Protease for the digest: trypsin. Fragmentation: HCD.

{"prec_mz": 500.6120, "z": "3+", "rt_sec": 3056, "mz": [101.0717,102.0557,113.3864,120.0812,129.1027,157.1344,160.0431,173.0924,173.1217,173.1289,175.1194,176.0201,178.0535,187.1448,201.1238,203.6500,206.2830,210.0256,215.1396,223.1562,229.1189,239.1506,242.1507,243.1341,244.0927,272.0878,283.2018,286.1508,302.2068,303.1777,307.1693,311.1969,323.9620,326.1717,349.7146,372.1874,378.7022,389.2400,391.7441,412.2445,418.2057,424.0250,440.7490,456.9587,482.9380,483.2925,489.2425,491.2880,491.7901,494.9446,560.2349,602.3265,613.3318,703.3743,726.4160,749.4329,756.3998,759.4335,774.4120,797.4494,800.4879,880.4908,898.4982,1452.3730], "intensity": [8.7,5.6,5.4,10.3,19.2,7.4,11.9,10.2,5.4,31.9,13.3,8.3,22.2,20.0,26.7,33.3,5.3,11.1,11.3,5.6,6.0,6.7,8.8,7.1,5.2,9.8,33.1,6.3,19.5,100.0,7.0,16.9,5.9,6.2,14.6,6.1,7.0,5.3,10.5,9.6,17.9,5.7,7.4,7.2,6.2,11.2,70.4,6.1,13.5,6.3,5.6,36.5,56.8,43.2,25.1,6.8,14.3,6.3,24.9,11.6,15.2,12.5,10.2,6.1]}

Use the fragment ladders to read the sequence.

For the precursor at m/z 500.6120 in charge state 3+, the neutral mass is 1498.814 Da.

Take water plus a proton (19.018) as the start and read the y series from the C-terminus:
y1 175.1194: +156.1016 = R
y2 303.1777: +128.0583 = Q
y3 418.2057: +115.0280 = D
y4 489.2425: +71.0368 = A
y5 602.3265: +113.0840 = L/I
y6 703.3743: +101.0478 = T
y7 774.4120: +71.0377 = A
MH+ exceeds the last y ion by 725.41, corresponding to a stretch that the mass alone does not identify

Beginning at a proton (1.007), read the b ions from the N-terminus:
b ion 613.3318: +612.3245 = a stretch that the mass alone does not identify
b ion 726.4160: +113.0842 = L/I
b ion 797.4494: +71.0334 = A
b ion 898.4982: +101.0488 = T

Together the steps give [612.3245]LATLADQR, with each open stretch written as its mass. I and L are not distinguished.

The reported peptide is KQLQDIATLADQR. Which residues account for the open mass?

KQLQD accounts for the 612.3245 gap (calc. 612.323).
Calculated mass 1498.810 Da; observed 1498.814 Da.

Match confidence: 0.99
Interpreted peaks: [(101.0717, "immonium Q"), (173.0924, "internal AT"), (175.1194, "y1"), (187.1448, "internal TL-CO"), (201.1238, "internal DI-CO"), (215.1396, "internal TL"), (229.1189, "internal DI"), (239.1506, "b2-H2O"), (242.1507, "internal QL"), (244.0927, "internal QD"), (286.1508, "y2-NH3"), (303.1777, "y2"), (307.1693, "b5^2"), (378.7022, "y7-H2O^2"), (418.2057, "y3"), (440.7490, "b8-H2O^2"), (489.2425, "y4"), (602.3265, "y5"), (613.3318, "b5"), (703.3743, "y6"), (726.4160, "b6"), (756.3998, "y7-H2O"), (774.4120, "y7"), (797.4494, "b7"), (880.4908, "b8-H2O"), (898.4982, "b8")]